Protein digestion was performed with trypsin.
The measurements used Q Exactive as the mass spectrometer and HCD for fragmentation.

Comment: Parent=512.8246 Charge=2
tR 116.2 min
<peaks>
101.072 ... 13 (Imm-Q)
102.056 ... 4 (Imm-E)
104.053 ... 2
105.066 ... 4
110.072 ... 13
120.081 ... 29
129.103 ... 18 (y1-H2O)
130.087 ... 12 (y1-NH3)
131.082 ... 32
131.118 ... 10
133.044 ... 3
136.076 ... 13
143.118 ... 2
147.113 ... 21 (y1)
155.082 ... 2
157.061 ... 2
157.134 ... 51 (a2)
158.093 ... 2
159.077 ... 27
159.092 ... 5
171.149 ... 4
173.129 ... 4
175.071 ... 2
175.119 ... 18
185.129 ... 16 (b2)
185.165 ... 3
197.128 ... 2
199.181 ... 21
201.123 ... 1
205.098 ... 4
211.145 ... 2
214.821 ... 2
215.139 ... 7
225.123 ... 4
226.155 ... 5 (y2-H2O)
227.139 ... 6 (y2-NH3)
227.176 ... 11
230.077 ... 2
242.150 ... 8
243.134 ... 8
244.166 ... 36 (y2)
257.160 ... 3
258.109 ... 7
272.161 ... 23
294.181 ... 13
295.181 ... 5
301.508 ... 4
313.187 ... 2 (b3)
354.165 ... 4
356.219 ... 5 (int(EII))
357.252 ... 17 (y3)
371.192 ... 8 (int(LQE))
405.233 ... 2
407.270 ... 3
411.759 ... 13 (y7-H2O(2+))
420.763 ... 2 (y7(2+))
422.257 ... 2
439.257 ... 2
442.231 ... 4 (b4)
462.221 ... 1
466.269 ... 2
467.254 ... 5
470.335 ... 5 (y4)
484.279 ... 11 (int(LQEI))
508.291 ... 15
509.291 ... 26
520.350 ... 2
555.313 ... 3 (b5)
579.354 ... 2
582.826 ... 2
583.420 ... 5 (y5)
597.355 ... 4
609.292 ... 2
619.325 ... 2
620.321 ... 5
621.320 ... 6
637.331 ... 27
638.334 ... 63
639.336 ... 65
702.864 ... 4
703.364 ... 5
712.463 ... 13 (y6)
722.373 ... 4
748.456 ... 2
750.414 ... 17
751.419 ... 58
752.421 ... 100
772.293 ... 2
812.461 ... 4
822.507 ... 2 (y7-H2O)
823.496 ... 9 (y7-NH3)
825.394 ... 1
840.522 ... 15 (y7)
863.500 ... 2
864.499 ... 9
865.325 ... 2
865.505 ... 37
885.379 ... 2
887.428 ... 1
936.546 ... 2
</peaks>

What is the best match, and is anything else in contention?
ALQEIILPK (confidence 99%)

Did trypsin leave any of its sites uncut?
No, none.

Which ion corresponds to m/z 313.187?
m/z 313.187 is identified as b3, representing the first 3 residues (ALQ), charge 1+.